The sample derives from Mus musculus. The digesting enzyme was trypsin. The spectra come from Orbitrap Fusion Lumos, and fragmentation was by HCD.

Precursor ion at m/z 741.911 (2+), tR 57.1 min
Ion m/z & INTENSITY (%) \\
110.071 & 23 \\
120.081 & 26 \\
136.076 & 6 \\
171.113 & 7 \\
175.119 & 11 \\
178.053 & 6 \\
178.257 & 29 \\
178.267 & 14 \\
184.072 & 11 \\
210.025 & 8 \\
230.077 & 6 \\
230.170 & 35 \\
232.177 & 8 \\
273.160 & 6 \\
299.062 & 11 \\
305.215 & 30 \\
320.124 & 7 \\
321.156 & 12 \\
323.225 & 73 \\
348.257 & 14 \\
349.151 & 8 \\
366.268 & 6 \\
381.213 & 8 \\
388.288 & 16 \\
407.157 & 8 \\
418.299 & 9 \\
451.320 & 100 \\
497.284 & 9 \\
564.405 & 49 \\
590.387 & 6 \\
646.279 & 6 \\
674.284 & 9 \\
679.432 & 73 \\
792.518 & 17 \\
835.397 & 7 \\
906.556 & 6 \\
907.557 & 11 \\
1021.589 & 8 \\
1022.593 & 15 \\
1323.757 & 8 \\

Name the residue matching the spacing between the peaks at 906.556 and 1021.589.
The peaks are 115.033 apart, matching aspartate (D) with residue mass 115.027.

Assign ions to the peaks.
y1 451.320 | y2 564.405 | y3 679.432 | y4 792.518 | y5 906.556 | y6 1021.589 | b2 171.113 | b7-NH3 674.284 | int(DN) 230.077 | int(GFD) 320.124 | int(GSGF) 349.151 | int(SGFD) 407.157 | imm. F 120.081 | intact tag 305.215

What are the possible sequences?
IGSGFDNIDIK[+304.2071]
Certainty: secure

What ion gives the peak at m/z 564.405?
The ion y2 gives the peak at m/z 564.405; it corresponds to the last 2 residues (IK), charge 1+.